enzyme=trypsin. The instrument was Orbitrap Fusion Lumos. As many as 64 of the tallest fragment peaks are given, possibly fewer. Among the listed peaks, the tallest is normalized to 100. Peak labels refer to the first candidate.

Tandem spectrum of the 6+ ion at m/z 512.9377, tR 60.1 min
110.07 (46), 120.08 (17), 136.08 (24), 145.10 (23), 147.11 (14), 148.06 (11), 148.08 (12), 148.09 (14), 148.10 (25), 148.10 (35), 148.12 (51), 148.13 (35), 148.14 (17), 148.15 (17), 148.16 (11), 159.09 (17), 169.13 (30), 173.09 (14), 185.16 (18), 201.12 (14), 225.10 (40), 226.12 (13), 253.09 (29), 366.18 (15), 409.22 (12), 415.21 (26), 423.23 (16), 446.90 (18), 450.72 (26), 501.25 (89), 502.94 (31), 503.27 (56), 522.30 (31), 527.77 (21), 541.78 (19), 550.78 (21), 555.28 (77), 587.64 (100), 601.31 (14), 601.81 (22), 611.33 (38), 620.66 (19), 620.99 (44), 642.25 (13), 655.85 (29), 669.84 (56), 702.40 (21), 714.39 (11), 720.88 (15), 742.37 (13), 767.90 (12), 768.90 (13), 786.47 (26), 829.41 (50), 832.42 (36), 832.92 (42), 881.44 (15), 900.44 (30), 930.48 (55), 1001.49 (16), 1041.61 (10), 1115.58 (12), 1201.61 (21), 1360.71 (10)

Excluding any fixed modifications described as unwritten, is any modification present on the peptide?
No modifications to list.

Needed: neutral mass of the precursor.
The value is 3071.583 Da, the product of (m/z − 1.00728) and 6.

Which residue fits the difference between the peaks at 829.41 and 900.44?
Difference 71.03, in line with alanine (A) (residue mass 71.04).

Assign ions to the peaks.
y1 +K (147.11), y6 (742.37), y7 +S (829.41), y7 2+ (415.21), y8 +A (900.44), y8 2+ (450.72), y9 +T (1001.49), y9 2+ (501.25), y10 2+ +V (550.78), b2 +SH (225.10), b10 2+ (527.77), b11 +F (1201.61), b11 2+ (601.31), b12 2+ +H (669.84), b12 3+ (446.90), b14 2+ +PV (767.90), b15 2+ +E (832.42), b15 3+ (555.28), b16 3+ +P (587.64), b17 2+ +V (930.48), b17 3+ (620.66), y10-H2O 2+ (541.78), parent 4+ (768.90), TA-CO internal (145.10), TA internal (173.09), VT internal (201.12), DH internal (253.09), PVEP internal (423.23), H immonium (110.07), F immonium (120.08), b15 2+ M+1 (832.92)

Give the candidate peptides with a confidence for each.
SHFDGVRALAFHPVEPVLVTASEDHTLK - high, 99%

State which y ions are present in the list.
y1, y6, y7, y8, y9 and y10.

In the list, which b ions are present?
b2, b10, b11, b12, b14, b15, b16 and b17.